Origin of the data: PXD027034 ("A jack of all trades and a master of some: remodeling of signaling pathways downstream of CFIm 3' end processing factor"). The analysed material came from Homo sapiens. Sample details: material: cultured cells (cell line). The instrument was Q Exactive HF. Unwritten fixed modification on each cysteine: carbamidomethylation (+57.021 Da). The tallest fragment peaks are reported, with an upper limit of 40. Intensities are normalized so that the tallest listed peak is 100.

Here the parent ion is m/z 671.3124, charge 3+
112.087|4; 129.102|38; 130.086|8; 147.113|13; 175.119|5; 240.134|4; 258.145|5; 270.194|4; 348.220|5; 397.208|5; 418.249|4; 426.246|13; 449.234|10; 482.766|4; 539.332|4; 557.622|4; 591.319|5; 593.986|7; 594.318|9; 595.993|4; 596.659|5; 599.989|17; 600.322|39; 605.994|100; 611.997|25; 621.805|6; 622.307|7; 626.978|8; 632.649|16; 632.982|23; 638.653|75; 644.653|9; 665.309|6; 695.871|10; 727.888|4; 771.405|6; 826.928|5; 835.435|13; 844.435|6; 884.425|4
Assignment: none found